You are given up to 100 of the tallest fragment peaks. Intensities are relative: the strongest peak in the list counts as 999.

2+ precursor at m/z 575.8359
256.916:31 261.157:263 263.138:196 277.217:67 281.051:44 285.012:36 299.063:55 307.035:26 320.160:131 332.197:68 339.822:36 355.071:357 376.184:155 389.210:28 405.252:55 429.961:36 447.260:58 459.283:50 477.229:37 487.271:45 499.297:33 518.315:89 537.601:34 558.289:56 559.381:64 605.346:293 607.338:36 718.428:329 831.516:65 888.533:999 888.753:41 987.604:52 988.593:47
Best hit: YVGLLSLVMR (high, 99%)
Calculated monoisotopic mass: 1149.6580 Da
Precursor mass error: -0.7 ppm
Matched intensity: 55%
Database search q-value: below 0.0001
Order not shown by the fragments: L7-R10
Assigned peaks: 263.138: b2, 320.160: b3, 518.315: y4, 605.346: y5, 718.428: y6, 831.516: y7, 888.533: y8, 987.604: y9

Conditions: Species sampled: Myxococcus xanthus DK 1622. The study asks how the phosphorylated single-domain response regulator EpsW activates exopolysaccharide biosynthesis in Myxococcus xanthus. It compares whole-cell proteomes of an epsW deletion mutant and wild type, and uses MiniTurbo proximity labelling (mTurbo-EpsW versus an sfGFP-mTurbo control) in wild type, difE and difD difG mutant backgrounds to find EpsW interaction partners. Sample details: strain: DK1622 background; material: cells. Proteolysis: trypsin. The peptide ions were fragmented by HCD; the mass spectrometer was Orbitrap Exploris 480.